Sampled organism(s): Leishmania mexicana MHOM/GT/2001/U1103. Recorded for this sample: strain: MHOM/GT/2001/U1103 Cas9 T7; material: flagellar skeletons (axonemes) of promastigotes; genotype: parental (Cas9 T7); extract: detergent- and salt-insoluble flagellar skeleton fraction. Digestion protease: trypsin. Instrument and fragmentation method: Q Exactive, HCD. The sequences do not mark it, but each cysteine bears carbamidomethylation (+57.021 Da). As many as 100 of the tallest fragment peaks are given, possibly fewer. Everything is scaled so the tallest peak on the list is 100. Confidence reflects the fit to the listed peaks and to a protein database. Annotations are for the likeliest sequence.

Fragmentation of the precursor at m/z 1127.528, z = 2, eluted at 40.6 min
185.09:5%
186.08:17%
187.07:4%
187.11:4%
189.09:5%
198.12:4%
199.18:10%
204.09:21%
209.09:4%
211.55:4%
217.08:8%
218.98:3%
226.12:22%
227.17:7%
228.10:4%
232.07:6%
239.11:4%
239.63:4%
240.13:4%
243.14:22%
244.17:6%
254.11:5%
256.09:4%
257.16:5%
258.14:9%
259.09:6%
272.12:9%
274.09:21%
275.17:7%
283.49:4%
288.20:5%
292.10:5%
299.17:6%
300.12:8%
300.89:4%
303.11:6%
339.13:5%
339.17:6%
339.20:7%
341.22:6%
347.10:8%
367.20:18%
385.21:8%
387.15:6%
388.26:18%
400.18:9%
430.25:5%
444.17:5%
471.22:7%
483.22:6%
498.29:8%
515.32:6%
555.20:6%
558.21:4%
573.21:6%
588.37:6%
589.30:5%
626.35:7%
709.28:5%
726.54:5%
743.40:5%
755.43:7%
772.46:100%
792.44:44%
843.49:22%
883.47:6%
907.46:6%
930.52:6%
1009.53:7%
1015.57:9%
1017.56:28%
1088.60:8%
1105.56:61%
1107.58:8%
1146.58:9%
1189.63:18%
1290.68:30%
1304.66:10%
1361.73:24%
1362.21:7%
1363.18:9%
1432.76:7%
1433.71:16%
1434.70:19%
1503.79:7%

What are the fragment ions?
{"a2": 189.09, "b2": 217.08, "internal PSS-H2O": 254.11, "y2-H2O": 257.16, "y2-NH3": 258.14, "internal PSS": 272.12, "y2": 275.17, "b3-H2O": 300.12, "internal CAA": 303.11, "internal GEC": 347.10, "internal PSSL": 385.21, "b4-H2O": 387.15, "y3": 388.26, "b5-H2O": 444.17, "internal PSSLL": 498.29, "b6-H2O": 573.21, "y5": 588.37, "internal PSSLLQ": 626.35, "y16-H2O++": 743.40, "y7-NH3": 755.43, "y7": 772.46, "y8": 843.49, "y9": 930.52, "y10": 1017.56, "y11": 1088.60, "y12": 1189.63, "y13": 1290.68, "y14": 1361.73, "y15": 1432.76, "y16": 1503.79}

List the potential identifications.
- SETSGECAAATTASSAPSSLLQK	99%

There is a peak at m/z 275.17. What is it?
m/z 275.17 = y2; the last 2 residues (QK), charge 1+.

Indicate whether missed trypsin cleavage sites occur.
Zero missed sites.

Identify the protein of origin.
Transmembrane protein (LMXM_26_0440, E9AY26), residues 158 to 180.

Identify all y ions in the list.
y2, y3, y5, y7, y8, y9, y10, y11, y12, y13, y14, y15 and y16.